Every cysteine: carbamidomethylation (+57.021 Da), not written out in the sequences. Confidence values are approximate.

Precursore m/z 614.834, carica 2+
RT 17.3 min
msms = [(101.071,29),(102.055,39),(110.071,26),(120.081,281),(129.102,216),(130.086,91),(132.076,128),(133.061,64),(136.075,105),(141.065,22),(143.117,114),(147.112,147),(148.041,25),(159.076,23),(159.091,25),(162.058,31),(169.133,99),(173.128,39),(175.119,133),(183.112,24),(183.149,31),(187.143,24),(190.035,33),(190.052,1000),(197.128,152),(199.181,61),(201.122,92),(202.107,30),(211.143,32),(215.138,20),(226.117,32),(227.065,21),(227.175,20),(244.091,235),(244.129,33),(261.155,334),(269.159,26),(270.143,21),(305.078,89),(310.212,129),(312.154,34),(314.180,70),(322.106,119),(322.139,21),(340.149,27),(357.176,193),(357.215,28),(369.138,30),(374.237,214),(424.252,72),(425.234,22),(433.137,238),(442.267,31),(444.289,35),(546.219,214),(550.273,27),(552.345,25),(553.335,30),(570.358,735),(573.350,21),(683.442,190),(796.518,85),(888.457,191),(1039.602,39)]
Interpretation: [Acetyl]-M[Oxidation]DQLIPVINK
Conf.: secure
PTMs: acetylation on the N-terminus and oxidation on M1 | Elemental formula: C54H93N13O17S | Intensity explained: 71% | Cleavages seen: 8 of 9 | Protein match: Dynamin-A (dymA, Q94464) | Location: 1-10 | Species: Dictyostelium discoideum | Residues whose order the peaks leave open: P6-V7
Matched peaks: 101.071 is imm Q; 129.102 is y1-H2O+; 130.086 is y1-NH3+; 147.112 is y1+; 162.058 is a1+; 169.133 is int PV-CO; 183.149 is int IP-CO; 190.052 is b1+; 197.128 is int PV; 199.181 is int LI-CO; 211.143 is int IP; 227.175 is int LI; 244.091 is int DQ; 244.129 is y2-NH3+; 261.155 is y2+; 305.078 is b2+; 310.212 is int IPV; 357.176 is int DQL; 357.215 is y3-NH3+; 369.138 is b3-CH4SO+; 374.237 is y3+; 424.252 is int PVIN; 433.137 is b3+; 546.219 is b4+; 553.335 is y5-NH3+; 570.358 is y5+; 683.442 is y6+; 796.518 is y7+; 1039.602 is y9+

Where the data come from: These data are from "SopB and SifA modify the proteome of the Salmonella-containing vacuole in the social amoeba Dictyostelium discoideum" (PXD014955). The study covers Dictyostelium discoideum and Salmonella enterica subsp. enterica serovar Typhimurium str. 14028S. Experimental condition: fraction: gel slice 3. Proteolytic enzyme: trypsin. The instrument was Q Exactive, and the fragmentation method was HCD.